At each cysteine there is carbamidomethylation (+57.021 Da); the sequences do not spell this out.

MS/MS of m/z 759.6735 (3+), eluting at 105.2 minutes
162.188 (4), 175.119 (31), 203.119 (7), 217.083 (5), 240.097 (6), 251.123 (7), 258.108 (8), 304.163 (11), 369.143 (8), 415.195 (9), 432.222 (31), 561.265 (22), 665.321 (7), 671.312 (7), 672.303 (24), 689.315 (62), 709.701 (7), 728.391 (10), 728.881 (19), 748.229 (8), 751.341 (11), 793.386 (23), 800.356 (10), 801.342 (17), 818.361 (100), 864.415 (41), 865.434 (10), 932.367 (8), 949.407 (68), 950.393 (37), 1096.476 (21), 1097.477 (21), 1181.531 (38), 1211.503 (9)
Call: IGEVHEGAATTDFMEQEQER
Probability: 0.99
Molecular formula: C94H145N27O37S | Calculated monoisotopic mass: 2276.0015 Da | Intensity explained: 67% | Cleavages seen: 11 of 19 | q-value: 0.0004 | Stretches of unproven order: I1-E6, G7-A8, E15-Q16
Interpreted peaks: 175.12 is y1; 217.08 is internal TD; 240.10 is internal EQ-18; 258.11 is internal EQ; 304.16 is y2; 415.20 is y3-17; 432.22 is y3; 561.27 is y4; 665.32 is b6; 671.31 is y5-18; 672.30 is y5-17; 793.39 is b8; 800.36 is y6-18; 801.34 is y6-17; 818.36 is y6; 864.42 is b9; 949.41 is y7; 1096.48 is y8; 1097.48 is y8+i; 1211.50 is y9

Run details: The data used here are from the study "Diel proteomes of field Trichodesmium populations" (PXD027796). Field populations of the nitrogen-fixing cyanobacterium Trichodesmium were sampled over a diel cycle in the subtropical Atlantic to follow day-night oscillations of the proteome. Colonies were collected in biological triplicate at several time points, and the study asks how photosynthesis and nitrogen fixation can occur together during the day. Conditions of this sample: organism: Trichodesmium; material: colonies of mixed morphology; setting: open ocean surface, subtropical Atlantic; extract: SDS protein extract, tryptic digest. Digestion was done with trypsin. Mass spectrometer: Q Exactive HF.